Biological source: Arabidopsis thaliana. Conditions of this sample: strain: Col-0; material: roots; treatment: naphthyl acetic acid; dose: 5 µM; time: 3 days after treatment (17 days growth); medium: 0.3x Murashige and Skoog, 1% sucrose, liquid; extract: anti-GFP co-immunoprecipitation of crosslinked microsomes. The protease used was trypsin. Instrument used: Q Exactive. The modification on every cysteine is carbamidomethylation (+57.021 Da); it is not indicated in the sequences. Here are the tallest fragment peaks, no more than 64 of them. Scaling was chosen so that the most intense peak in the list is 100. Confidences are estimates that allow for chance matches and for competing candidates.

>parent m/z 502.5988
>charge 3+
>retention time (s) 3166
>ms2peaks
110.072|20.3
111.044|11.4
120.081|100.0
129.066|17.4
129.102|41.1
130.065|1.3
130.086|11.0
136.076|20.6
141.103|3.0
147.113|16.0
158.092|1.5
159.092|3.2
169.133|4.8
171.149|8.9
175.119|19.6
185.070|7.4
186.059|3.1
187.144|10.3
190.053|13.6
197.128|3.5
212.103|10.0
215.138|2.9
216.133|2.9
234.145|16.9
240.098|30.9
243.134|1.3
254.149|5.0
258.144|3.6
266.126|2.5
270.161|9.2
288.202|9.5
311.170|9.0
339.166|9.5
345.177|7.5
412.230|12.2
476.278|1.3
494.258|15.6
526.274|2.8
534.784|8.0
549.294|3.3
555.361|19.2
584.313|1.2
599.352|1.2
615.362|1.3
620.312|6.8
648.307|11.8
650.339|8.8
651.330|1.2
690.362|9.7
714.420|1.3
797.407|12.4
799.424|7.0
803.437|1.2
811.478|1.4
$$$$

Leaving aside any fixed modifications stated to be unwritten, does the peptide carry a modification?
Yes. What should be reported: cyclisation to pyroglutamate on the N-terminus.

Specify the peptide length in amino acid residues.
Residue count: 13.

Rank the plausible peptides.
[Gln->pyro-Glu]-QQVVGTLFTHHQK
Conf.: 0.99

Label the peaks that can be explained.
ion	m/z
imm. H	110.072
imm. F	120.081
y1-H2O	129.102
y1-NH3	130.086
y1	147.113
internal TL-CO	187.144
internal TL-H2O	197.128
a2	212.103
internal TL	215.138
b2	240.098
y2-NH3	258.144
internal HQ	266.126
a3	311.170
b3	339.166
y3	412.230
y9-NH3++	526.274
y9++	534.784
y4	549.294
y10++	584.313
y5	650.339
y6	797.407

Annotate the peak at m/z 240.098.
The ion at m/z 240.098 is b2, corresponding to the first 2 residues (QQ), charge 1+.

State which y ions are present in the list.
y1, y3, y4, y5, y6, y9 and y10.